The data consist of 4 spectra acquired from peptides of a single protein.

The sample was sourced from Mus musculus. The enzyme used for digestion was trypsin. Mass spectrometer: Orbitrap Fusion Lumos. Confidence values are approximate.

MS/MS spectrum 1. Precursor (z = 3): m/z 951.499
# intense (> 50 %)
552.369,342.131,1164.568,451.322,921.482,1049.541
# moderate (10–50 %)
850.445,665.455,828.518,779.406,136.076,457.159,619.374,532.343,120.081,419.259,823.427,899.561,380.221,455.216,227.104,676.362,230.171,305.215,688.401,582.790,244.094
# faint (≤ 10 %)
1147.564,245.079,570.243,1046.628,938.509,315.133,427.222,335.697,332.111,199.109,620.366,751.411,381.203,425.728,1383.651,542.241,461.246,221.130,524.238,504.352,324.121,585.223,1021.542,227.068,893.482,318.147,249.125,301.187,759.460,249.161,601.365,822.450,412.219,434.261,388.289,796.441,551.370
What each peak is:
120.081  imm F
136.076  imm Y
199.109  PE-28 internal
221.130  TF-28 internal
227.068  ED-18 internal
227.104  PE internal
244.094  QD internal
245.079  ED internal
249.125  TF internal
305.215  cleaved tag
315.133  AQD internal
324.121  DPE-18 internal
342.131  DPE internal
419.259  b1
451.322  y1
455.216  PEDL internal
457.159  DPED internal
504.352  a2
532.343  b2
552.369  y2
601.365  b3-18
619.374  b3
665.455  y3
751.411  a4
779.406  b4
796.441  y11^2
822.450  a5
828.518  y4
850.445  b5
893.482  a6
899.561  y5
921.482  b6
1021.542  a7
1046.628  y6
1049.541  b7
1164.568  b8
Candidate: (tmtpro)-NISC(cam)AAQDPEDLSTFAYITK(tmtpro) (confidence 99%)

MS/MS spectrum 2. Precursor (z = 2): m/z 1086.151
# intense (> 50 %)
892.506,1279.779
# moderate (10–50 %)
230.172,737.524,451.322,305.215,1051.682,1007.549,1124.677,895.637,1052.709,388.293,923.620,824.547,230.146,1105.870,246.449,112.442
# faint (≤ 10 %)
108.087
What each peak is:
305.215  cleaved tag
451.322  y1
737.524  b1
824.547  b2
892.506  y5
895.637  a3
923.620  b3
1007.549  y6
1051.682  b4
1279.779  b6
Candidate: (tmtpro)-K(tmtpro)SVQIDPSEQK(tmtpro) (confidence 99%)

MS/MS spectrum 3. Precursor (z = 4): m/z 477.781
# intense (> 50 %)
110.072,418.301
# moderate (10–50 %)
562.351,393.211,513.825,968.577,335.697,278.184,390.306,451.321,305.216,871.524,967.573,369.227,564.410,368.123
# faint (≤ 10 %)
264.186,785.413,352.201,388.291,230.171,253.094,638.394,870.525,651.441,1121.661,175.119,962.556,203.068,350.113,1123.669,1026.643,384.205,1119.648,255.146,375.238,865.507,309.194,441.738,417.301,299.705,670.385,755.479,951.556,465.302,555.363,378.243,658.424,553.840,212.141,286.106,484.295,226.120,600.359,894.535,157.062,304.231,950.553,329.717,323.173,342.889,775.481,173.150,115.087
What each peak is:
110.072  imm H
175.119  y1
226.120  PQ internal
253.094  HD internal
255.146  y2-17
278.184  b2^2
305.216  cleaved tag
323.173  PPQ internal
335.697  b3^2
342.889  y6^3
352.201  y3-17
368.123  HDD internal
369.227  y3
375.238  y7^3
384.205  b4-18^2
390.306  a1
393.211  b4^2
418.301  b1
441.738  b5^2
465.302  y5^2
513.825  y6^2
553.840  y7-17^2
555.363  b2
562.351  y7^2
658.424  PQK(tmtpro) internal
670.385  b3
755.479  PPQK(tmtpro) internal
785.413  b4
1026.643  y6
Candidate: (tmtpro)-LHDDPPQK(tmtpro)PPR (confidence 99%)

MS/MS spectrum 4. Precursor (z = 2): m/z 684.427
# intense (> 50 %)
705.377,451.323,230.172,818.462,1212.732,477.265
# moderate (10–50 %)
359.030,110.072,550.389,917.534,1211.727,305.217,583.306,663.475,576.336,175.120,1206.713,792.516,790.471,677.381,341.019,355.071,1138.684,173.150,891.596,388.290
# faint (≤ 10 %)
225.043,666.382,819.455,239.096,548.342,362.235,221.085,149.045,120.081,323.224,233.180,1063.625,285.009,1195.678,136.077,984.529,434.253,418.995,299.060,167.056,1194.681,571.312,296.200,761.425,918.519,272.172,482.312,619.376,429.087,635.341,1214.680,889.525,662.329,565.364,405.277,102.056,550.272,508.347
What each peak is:
102.056  imm E
305.217  cleaved tag
362.235  b1
451.323  y1
477.265  b2
548.342  a3
550.389  y2
576.336  b3
663.475  y3
677.381  a4
705.377  b4
790.471  a5
792.516  y4
818.462  b5
891.596  y5
917.534  b6
Candidate: (tmtpro)-GDVEIVK(tmtpro) (confidence 99%)

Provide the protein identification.
Ankyrin repeat and sterile alpha motif domain-containing protein 1B (Anks1b, Q8BIZ1).

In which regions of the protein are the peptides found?
GDVEIVK (103-109), LHDDPPQKPPR (946-956), NISCAAQDPEDLSTFAYITK (1131-1150), KSVQIDPSEQK (1221-1231).

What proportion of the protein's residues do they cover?
4% coverage, from 49 of 1259 residues.